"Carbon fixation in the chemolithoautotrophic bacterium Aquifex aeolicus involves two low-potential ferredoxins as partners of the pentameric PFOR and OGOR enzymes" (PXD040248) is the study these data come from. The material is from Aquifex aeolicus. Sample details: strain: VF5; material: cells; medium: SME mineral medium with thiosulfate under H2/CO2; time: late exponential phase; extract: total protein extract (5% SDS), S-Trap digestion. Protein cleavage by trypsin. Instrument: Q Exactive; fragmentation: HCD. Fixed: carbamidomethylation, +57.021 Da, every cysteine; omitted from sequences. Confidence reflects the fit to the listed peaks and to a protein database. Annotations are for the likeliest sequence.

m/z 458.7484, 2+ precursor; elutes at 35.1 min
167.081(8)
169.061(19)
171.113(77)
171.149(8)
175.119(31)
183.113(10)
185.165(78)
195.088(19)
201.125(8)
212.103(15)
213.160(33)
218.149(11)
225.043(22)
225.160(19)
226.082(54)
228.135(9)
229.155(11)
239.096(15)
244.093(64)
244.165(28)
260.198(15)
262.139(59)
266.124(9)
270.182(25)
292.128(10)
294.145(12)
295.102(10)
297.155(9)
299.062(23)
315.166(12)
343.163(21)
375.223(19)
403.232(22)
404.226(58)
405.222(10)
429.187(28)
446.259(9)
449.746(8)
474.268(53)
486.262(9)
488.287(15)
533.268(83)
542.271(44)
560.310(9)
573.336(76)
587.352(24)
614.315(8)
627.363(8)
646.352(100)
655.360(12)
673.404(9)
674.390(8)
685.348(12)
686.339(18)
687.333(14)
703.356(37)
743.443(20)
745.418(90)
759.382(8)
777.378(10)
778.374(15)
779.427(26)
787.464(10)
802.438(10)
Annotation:
ion	m/z
y2 +DK	262.139
y3 +L	375.223
y7	779.427
b2 +HG	195.088
b3 +A	266.124
b4 +Y	429.187
b5 +L	542.271
b6 +L	655.360
a6	627.363
precursor-H2O 2+	449.746
Ranking:
1) HGAYLLDK (strong, 90%)
Formula: C42H65N11O12
Calculated monoisotopic mass: 915.4814 Da
Error: +0.9 ppm
Share of listed intensity explained: 14%
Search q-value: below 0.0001
From protein: Dihydrolipoyl dehydrogenase (lpdA, O66945)
Location: 55-62
Taxon: Aquifex aeolicus
Order taken from the database: D7-K8